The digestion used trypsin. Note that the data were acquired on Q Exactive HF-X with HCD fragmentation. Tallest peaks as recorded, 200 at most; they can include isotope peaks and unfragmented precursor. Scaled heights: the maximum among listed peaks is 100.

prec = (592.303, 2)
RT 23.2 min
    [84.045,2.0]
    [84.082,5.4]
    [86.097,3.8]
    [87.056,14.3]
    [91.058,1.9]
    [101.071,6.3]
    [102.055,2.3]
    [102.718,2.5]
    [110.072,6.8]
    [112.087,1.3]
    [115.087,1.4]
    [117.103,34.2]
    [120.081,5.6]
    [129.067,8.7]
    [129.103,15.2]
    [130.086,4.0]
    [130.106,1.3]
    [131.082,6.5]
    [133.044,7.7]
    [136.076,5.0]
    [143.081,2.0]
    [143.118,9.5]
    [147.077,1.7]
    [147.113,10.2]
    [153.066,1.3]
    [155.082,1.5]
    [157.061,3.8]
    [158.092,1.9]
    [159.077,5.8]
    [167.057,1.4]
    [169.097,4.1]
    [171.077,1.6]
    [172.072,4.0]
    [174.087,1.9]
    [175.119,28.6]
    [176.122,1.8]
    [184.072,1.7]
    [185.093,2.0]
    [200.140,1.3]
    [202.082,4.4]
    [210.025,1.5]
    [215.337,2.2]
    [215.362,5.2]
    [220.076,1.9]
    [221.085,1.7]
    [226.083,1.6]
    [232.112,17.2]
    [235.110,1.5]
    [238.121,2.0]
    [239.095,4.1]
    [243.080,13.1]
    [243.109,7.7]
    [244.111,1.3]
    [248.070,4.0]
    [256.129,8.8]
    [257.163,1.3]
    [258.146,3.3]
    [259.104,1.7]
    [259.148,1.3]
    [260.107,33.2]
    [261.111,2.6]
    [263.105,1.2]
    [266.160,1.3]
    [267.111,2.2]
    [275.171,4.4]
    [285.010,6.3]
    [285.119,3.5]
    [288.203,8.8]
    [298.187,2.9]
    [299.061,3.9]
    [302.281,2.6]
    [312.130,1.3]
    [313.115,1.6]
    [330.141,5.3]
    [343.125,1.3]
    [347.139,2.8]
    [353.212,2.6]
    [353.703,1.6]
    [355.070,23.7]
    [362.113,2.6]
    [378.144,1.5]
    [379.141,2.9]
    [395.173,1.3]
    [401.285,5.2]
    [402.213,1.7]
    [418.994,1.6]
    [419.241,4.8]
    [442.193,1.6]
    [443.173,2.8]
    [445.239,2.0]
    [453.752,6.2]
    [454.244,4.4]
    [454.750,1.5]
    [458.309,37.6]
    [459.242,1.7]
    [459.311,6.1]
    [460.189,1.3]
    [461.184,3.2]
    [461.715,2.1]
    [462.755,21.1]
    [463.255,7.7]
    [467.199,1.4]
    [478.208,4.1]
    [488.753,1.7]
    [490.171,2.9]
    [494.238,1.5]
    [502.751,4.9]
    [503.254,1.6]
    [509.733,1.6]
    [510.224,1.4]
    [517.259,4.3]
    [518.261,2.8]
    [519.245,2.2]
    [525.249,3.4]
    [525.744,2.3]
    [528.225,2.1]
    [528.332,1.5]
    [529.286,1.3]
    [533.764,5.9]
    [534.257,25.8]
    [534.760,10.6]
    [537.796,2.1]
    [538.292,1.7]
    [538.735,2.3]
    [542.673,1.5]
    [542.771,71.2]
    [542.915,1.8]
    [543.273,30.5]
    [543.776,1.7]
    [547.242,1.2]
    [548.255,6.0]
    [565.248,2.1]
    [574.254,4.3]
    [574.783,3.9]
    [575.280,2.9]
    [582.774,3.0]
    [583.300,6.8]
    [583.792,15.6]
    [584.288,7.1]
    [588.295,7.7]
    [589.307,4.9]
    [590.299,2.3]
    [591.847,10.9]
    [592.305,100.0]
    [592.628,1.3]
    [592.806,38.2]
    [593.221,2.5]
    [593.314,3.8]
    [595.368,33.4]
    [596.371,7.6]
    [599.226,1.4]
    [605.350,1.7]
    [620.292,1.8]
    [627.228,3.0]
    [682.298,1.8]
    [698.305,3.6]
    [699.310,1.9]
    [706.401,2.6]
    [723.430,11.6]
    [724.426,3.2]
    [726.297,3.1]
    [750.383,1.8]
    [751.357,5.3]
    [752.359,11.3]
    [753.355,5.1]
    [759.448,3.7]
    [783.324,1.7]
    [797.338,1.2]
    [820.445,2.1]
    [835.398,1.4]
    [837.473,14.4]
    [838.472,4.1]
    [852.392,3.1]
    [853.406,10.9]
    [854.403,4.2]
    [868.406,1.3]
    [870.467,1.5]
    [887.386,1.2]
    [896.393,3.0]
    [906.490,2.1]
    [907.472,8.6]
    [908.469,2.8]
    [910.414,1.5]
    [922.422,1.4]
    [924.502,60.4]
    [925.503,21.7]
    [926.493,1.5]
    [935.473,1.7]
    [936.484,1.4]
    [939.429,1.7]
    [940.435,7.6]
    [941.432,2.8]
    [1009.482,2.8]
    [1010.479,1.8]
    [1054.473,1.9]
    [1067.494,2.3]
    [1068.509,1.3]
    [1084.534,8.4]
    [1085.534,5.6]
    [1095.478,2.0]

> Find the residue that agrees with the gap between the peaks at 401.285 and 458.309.
Spacing 57.024 -> glycine (G), residue mass 57.021.

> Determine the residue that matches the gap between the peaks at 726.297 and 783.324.
The gap comes to 57.027. The residue that fits is glycine (G), residue mass 57.021.

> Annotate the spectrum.
84.045 = immonium Q-NH3 | 86.097 = immonium L/I | 87.056 = immonium N | 101.071 = immonium Q | 110.072 = immonium H | 112.087 = immonium R-NH3 | 133.044 = immonium C(cam) | 158.092 = y1-NH3 | 174.087 = SN-CO internal | 175.119 = y1 | 176.122 = y1 isotope | 184.072 = SN-H2O internal | 202.082 = SN internal | 220.076 = C[Carbamidomethyl]S-CO internal | 232.112 = a2 | 243.109 = NQ internal | 244.111 = NQ internal isotope | 248.070 = C[Carbamidomethyl]S internal | 260.107 = b2 | 261.111 = b2 isotope | 288.203 = y2 | 298.187 = y5 2+ | 312.130 = SNQ-H2O internal | 330.141 = SNQ internal | 347.139 = b3 | 353.703 = y6-NH3 2+ | 362.113 = C[Carbamidomethyl]SN internal | 401.285 = y3 | 419.241 = y7 2+ | 443.173 = b4-H2O | 453.752 = y8-H2O 2+ | 454.244 = y8-NH3 2+ | 458.309 = y4 | 459.311 = y4 isotope | 461.184 = b4 | 462.755 = y8 2+ | 463.255 = y8 2+ isotope | 467.199 = SNQH internal | 490.171 = C[Carbamidomethyl]SNQ internal | 533.764 = y9-H2O 2+ | 534.257 = y9-NH3 2+ | 534.760 = y9-NH3 2+ isotope | 542.771 = y9 2+ | 543.273 = y9 2+ isotope | 543.776 = y9 2+ 2nd isotope | 583.300 = prec-H2O 2+ | 583.792 = prec-NH3 2+ | 584.288 = prec-NH3 2+ isotope | 592.305 = prec 2+ | 592.806 = prec 2+ isotope | 595.368 = y5 | 596.371 = y5 isotope | 698.305 = a6 | 699.310 = a6 isotope | 706.401 = y6-NH3 | 723.430 = y6 | 724.426 = y6 isotope | 726.297 = b6 | 783.324 = b7 | 820.445 = y7-NH3 | 837.473 = y7 | 838.472 = y7 isotope | 906.490 = y8-H2O | 907.472 = y8-NH3 | 908.469 = y8-NH3 isotope | 924.502 = y8 | 925.503 = y8 isotope | 1009.482 = b9 | 1010.479 = b9 isotope | 1067.494 = y9-NH3 | 1084.534 = y9 | 1085.534 = y9 isotope

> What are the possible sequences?
VC[Carbamidomethyl]SNQHGLIR
Probability correct: 99%